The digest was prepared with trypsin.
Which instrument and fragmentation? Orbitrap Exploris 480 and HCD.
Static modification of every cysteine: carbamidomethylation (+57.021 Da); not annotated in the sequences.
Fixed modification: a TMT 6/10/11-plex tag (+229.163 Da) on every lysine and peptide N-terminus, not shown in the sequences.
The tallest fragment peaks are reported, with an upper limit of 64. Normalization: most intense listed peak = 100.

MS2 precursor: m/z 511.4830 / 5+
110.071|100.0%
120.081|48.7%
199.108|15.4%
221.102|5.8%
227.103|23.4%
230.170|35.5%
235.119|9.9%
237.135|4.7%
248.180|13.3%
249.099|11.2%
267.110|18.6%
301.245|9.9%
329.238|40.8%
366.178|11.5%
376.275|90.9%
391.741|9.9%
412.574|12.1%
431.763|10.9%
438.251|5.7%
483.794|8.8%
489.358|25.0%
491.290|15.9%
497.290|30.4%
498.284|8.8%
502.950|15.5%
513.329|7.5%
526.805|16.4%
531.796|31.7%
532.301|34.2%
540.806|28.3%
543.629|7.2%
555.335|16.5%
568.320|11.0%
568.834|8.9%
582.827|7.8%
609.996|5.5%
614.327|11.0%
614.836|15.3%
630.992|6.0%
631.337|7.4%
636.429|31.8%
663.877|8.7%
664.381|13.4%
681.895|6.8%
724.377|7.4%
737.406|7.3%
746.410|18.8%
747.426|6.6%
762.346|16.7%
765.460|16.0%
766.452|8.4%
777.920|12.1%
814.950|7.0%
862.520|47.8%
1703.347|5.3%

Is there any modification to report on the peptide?
Yes, the peptide bears oxidation on M9.

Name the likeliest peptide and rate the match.
VPEARPNSM[+15.9949]VVEHPEFLK
Posterior probability: 0.99

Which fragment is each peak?
110.071 -> immonium H; 120.081 -> immonium F; 199.108 -> PE-CO internal; 227.103 -> PE internal; 230.170 -> whole tag; 235.119 -> HP internal; 249.099 -> EH-H2O internal; 267.110 -> EH internal; 301.245 -> a1; 329.238 -> b1; 366.178 -> VEH internal; 376.275 -> y1; 391.741 -> b5 2+; 431.763 -> y5 2+; 489.358 -> y2; 491.290 -> y6-H2O 2+; 497.290 -> b7 2+; 531.796 -> b8-H2O 2+; 532.301 -> b8-NH3 2+; 540.806 -> b8 2+; 555.335 -> b3; 614.327 -> b9 2+; 636.429 -> y3; 663.877 -> y9 2+; 664.381 -> y9 2+ M+1; 737.406 -> y10 2+; 765.460 -> y4; 777.920 -> b12 2+; 862.520 -> y5

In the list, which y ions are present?
y1, y2, y3, y4, y5, y9 and y10.

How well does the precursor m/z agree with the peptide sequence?
The calculated m/z is 511.4838, so the error is -1.6 ppm.